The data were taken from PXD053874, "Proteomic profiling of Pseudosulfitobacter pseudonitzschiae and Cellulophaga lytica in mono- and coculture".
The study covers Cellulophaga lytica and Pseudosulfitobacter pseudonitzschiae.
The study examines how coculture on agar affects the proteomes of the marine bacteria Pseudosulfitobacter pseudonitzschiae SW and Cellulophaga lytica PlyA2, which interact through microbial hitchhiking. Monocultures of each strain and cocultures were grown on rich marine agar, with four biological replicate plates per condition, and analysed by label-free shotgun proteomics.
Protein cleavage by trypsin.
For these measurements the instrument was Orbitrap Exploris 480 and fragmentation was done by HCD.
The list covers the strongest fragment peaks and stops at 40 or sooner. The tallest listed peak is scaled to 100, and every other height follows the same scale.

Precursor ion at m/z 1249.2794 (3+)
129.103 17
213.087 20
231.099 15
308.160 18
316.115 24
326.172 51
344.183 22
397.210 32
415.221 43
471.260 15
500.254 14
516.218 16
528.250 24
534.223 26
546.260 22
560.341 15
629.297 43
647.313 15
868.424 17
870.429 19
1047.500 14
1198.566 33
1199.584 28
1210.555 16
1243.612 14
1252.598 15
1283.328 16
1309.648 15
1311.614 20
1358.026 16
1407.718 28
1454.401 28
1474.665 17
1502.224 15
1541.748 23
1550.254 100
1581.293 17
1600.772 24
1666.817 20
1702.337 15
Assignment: ETIAMTPANSLLALNSLTTEAEYTYNEEDVKADK
Reliability: 90%
Chemical formula: C161H257N39O61S
Monoisotopic mass: 3744.7928 Da
Mass error: +6.3 ppm
Intensity explained: 60%
Cleavages seen: 11 of 33
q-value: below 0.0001
Taxon: Cellulophaga lytica
Measured neutral mass: 3744.816 Da
Residues the ladder does not order: E1-T2, P7-L12, A13-E22, N26-D29, V30-K34
Assigned peaks:
- 129.103: y1-H2O+
- 213.087: b2-H2O+
- 231.099: b2+
- 326.172: b3-H2O+
- 344.183: b3+
- 397.210: b4-H2O+
- 415.221: b4+
- 528.250: b5-H2O+
- 546.260: b5+
- 560.341: y5+
- 629.297: b6-H2O+
- 647.313: b6+
- 1047.500: y9+
- 1210.555: y10+
- 1243.612: precursor-NH3+++
- 1252.598: y22++
- 1311.614: y11+
- 1474.665: y12+
- 1541.748: y28-NH3++
- 1550.254: y28++
- 1600.772: y29++